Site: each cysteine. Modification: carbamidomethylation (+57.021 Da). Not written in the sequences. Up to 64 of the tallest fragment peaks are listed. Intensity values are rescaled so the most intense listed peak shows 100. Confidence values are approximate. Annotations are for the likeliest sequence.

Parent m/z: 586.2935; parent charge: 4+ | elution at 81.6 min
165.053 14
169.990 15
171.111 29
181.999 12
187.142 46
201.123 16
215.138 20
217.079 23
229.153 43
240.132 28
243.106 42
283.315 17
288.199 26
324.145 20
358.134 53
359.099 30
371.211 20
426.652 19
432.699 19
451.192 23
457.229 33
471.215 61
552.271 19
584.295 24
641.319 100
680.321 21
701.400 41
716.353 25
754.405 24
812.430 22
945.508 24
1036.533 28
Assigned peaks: 240.132 = b2-18, 243.106 = y2, 358.134 = y3, 471.215 = y4, 584.295 = y5, 641.319 = y6, 716.353 = b6, 754.405 = y7
Best candidate: EKVETELQGVCDTVLGLLDSH
Posterior probability: 90%
Could also be: none in contention
Modifications: only the fixed ones
Precursor error: -1.0 ppm
Explained intensity: 38%
Bonds covered: 7 of 20
Protein: 14-3-3 protein sigma (SFN, P31947)
Neutral mass: 2341.145 Da
Termini: one end was not made by the enzyme

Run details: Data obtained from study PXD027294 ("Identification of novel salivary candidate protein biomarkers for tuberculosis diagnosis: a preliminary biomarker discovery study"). In terms of species, the sample is from Homo sapiens. The peptides come from proteins digested with trypsin. Recorded with HCD fragmentation (instrument: Q Exactive).